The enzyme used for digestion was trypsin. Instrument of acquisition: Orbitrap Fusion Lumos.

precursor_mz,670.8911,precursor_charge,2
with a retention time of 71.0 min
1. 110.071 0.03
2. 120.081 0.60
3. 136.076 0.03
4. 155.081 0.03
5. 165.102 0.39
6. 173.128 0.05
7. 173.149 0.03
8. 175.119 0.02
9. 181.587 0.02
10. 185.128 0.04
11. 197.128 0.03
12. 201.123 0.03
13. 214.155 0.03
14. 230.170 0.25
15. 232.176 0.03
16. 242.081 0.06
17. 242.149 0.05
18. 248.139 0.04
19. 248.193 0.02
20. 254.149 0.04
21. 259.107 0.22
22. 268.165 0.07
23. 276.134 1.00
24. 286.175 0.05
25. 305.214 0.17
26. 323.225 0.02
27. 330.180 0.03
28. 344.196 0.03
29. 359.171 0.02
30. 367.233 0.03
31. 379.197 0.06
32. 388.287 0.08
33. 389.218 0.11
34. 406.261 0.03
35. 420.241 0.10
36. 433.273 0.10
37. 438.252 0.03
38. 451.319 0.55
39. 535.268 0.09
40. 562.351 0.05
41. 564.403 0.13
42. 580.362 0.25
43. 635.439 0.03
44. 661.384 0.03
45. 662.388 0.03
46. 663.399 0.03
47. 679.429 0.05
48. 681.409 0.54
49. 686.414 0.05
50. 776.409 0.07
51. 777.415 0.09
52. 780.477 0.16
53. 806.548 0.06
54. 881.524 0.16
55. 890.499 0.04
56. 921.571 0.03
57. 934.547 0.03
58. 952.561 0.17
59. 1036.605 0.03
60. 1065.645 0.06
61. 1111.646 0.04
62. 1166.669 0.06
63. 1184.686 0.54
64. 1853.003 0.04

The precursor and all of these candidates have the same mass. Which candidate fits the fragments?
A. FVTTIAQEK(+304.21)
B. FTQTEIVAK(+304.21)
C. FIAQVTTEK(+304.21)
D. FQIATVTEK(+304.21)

FQIATVTEK(+304.21), listed as D. Ion matches (b and y): 2 for A, 1 for B, 4 for C and 9 for D.

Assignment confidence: 0.99
Fragment annotation: immonium F 120.08, int(TV-CO) 173.13, int(IA) 185.13, int(TV) 201.12, int(QI-CO) 214.16, int(QI) 242.15, a2 248.14, b2-NH3 259.11, int(IAT-H2O) 268.17, b2 276.13, int(IAT) 286.18, tag ion 305.21, b3 389.22, y1 451.32, y2-H2O 562.35, y2 580.36, y3-H2O 663.40, y3 681.41, y4 780.48, y5 881.52, y6-H2O 934.55, y6 952.56, y7 1065.65